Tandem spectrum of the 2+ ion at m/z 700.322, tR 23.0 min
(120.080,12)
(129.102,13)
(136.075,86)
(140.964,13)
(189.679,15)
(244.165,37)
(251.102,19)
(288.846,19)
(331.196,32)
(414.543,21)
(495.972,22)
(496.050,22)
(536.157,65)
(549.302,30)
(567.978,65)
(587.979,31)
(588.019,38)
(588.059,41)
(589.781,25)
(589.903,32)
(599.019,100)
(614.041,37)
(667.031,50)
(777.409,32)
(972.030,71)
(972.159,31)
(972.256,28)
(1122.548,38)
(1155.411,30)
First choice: YDDTQDIAFSPK [90%]
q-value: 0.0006
Protein: Uncharacterized protein (SS50377_10933, V6LW32)
Position in protein: 422-433
Observed mass: 1398.629 Da
Peak annotations:
136.08: immonium Y
244.17: y2
777.41: y7
331.20: y3
549.30: y5
251.10: a2
129.10: y1-H2O
120.08: immonium F

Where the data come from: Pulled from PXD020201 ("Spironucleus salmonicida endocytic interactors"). The sample was obtained from Spironucleus salmonicida. Recorded for this sample: extract: native anti-HA co-immunoprecipitation eluate. The proteins had been digested by trypsin. Instrument | Orbitrap Fusion Lumos.